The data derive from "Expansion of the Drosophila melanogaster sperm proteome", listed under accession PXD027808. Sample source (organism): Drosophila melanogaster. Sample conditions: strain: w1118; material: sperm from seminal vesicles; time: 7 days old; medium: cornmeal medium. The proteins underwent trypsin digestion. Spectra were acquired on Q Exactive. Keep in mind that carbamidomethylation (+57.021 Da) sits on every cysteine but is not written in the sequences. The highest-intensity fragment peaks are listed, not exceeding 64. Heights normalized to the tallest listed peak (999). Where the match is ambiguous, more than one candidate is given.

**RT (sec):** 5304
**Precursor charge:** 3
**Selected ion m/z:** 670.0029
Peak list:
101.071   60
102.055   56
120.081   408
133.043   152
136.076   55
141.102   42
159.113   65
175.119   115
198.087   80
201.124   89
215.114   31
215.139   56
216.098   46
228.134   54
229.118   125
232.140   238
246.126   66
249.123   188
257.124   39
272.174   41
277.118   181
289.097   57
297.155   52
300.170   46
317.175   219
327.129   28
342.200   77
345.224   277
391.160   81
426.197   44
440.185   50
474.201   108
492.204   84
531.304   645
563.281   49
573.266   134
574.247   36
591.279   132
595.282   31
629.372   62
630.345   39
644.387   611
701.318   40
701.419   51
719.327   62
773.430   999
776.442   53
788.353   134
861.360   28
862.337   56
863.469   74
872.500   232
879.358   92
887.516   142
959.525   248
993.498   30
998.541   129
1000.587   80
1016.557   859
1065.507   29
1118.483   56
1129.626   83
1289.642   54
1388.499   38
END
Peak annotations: 175.119 (y1), 232.140 (y2), 345.224 (y3), 531.304 (y4), 644.387 (y5), 773.430 (y6), 872.500 (y7), 959.525 (y8), 1016.557 (y9), 1129.626 (y10), 277.118 (b2), 391.160 (b3), 492.204 (b4), 591.279 (b5), 719.327 (b6), 879.358 (b7), 215.114 (y2-17), 998.541 (y9-18), 474.201 (b4-18), 573.266 (b5-18), 574.247 (b5-17), 701.318 (b6-18), 861.360 (b7-18), 862.337 (b7-17), 1118.483 (b10-18), 249.123 (a2), 563.281 (a5), 198.087 (internal NT-18), 201.124 (internal TV), 216.098 (internal NT), 228.134 (internal VQ), 229.118 (internal VE), 272.174 (internal LW-28), 289.097 (internal QC), 300.170 (internal LW), 342.200 (internal VEL), 101.071 (Q immonium), 102.055 (E immonium), 120.081 (F immonium), 133.043 (C(cam) immonium)
Peptide: FENTVQCLGSVELWLGR [almost certain]
PTMs: only the fixed ones | Calculated mass: 2006.9884 Da | Error: -0.8 ppm | Intensity explained: 82% | Bond coverage: 15 of 16 | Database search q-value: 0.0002 | Precursor neutral mass: 2006.987 Da | Stretches of unproven order: F1-E2